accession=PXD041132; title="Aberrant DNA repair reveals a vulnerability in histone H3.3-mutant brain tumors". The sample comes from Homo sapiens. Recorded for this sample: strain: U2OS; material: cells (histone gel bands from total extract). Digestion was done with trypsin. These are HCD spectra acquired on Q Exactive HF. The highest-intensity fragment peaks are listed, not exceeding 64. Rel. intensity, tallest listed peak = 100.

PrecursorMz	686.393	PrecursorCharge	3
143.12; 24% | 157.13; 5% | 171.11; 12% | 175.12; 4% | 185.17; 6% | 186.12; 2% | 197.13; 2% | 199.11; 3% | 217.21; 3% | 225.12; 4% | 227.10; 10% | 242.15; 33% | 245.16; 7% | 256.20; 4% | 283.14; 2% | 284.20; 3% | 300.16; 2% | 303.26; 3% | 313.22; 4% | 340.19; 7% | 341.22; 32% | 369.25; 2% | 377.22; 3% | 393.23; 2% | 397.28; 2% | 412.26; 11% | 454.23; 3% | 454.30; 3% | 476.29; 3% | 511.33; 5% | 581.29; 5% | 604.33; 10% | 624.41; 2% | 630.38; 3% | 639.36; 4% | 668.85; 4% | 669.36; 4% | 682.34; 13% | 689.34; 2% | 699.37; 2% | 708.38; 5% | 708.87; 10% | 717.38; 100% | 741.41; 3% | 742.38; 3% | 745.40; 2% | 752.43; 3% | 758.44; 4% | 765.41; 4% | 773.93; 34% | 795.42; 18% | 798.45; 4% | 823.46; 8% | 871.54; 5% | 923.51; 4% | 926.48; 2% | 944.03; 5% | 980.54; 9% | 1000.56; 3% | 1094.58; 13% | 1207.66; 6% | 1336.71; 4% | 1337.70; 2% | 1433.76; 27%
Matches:
- AVGK[Propionyl]VIPELNGKLTGMAFR (prob. 90%)
Mods: propionylation on K4 | Share of listed intensity explained: 83% | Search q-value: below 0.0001 | Protein match: Glyceraldehyde-3-phosphate dehydrogenase (GAPDH, P04406) | Position in protein: 216-234 | Taxon: Homo sapiens | Residues the ladder does not order: A1-V2, G3-K4, G15-M16, A17-F18
Peak identities:
175.12  y1 +R
393.23  y3 +AF
581.29  y5 +GM
682.34  y6 +T
795.42  y7 +L
923.51  y8 +K
980.54  y9 +G
1094.58  y10 +N
1207.66  y11 +L
604.33  y11^2
1336.71  y12 +E
668.85  y12^2
1433.76  y13 +P
717.38  y13^2
773.93  y14^2 +I
823.46  y15^2 +V
944.03  y17^2 +GK[Propionyl]
171.11  b2 +AV
412.26  b4 +GK[Propionyl]
511.33  b5 +V
624.41  b6 +I
708.38  y13-H2O^2
708.87  y13-NH3^2
765.41  y14-NH3^2
143.12  a2
186.12  internal GK
199.11  internal PE-CO
227.10  internal PE
242.15  internal GK[Propionyl]
256.20  internal K[Propionyl]V-CO
284.20  internal K[Propionyl]V
340.19  internal IPE
341.22  internal VGK[Propionyl]
397.28  internal K[Propionyl]VI
454.23  internal PELN
454.30  internal GK[Propionyl]VI